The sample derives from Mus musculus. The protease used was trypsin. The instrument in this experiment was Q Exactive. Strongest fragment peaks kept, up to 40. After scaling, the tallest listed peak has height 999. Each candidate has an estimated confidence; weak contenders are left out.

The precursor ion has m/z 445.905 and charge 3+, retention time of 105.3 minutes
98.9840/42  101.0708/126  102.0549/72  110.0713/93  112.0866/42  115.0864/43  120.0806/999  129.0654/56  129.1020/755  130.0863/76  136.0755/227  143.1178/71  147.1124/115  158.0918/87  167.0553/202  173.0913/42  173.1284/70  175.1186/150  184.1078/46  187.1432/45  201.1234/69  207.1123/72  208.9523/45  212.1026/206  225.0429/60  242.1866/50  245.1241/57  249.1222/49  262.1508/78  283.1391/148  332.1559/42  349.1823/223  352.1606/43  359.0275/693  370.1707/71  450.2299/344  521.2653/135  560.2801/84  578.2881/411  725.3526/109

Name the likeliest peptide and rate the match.
LKPNASFGATSSR
Confidence: 98%
Other contenders: -

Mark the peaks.
101.0708 [internal-GA-CO], 112.0866 [Imm-R-NH3], 120.0806 [Imm-F], 129.0654 [internal-GA], 158.0918 [y1-NH3], 173.0913 [internal-AT], 175.1186 [y1], 184.1078 [internal-PN-CO], 212.1026 [internal-PN], 242.1866 [b2], 245.1241 [y2-NH3], 262.1508 [y2], 283.1391 [internal-PNA], 332.1559 [y3-NH3], 349.1823 [y3], 370.1707 [internal-PNAS], 450.2299 [y4], 521.2653 [y5], 560.2801 [y6-H2O], 578.2881 [y6], 725.3526 [y7]

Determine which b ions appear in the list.
b2.

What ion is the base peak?
mz=120.0806; ion=Imm-F; description=the immonium ion of phenylalanine

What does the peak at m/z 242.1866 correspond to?
At m/z 242.1866: b2, corresponding to the first 2 residues (LK), charge 1+.

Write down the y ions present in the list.
y1, y2, y3, y4, y5, y6 and y7.